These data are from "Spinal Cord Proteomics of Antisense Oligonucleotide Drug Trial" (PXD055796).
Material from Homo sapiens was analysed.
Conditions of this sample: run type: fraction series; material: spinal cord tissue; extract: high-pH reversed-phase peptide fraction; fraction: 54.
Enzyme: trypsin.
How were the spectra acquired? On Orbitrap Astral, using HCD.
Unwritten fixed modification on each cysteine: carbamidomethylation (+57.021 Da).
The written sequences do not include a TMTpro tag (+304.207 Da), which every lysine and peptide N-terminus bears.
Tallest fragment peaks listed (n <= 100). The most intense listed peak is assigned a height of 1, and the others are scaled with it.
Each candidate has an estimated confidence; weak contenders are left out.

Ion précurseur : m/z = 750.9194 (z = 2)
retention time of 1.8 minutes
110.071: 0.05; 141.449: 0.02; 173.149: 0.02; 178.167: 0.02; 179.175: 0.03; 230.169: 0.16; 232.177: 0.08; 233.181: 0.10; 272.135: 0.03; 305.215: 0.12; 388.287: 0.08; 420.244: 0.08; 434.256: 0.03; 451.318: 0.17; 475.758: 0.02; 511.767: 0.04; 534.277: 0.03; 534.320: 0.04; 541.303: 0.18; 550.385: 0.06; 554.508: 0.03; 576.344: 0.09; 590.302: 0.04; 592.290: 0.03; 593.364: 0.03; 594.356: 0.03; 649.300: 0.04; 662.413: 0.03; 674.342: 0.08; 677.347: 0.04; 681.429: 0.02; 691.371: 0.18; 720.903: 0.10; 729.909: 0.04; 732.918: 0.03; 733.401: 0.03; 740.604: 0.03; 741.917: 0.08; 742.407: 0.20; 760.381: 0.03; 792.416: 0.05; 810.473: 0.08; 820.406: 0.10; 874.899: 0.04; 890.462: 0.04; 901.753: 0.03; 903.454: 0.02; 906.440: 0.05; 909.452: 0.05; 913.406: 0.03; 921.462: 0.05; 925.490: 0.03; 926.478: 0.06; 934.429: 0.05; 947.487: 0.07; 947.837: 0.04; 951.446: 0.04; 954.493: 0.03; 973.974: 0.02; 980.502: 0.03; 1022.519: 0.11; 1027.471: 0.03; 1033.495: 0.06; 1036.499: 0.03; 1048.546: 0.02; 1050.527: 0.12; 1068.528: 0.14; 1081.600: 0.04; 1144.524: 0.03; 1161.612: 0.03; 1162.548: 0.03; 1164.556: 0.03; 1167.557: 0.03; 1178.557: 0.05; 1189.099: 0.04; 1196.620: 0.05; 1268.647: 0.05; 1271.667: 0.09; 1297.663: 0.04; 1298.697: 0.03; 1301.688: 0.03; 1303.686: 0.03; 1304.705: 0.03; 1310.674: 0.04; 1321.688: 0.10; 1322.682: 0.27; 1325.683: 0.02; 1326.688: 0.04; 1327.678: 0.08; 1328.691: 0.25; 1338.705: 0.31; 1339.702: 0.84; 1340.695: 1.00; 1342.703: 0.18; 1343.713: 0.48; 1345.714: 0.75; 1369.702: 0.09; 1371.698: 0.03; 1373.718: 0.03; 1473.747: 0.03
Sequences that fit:
1. DRDEMVK, firm, 99%
PTMs: only the fixed ones | Calculated mass: 1499.8263 Da | Share of listed intensity explained: 21% | Cleavages seen: 6 of 6 | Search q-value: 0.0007
Fragment ions: 305.215 intact tag, 420.244 b1, 451.318 y1, 541.303 y6(2+), 550.385 y2, 576.344 b2, 674.342 b3-NH3, 681.429 y3, 691.371 b3, 741.917 precursor-H2O(2+), 742.407 precursor-NH3(2+), 792.416 a4, 810.473 y4, 820.406 b4, 925.490 y5, 934.429 b5-NH3, 951.446 b5, 1022.519 a6, 1033.495 b6-NH3, 1050.527 b6, 1081.600 y6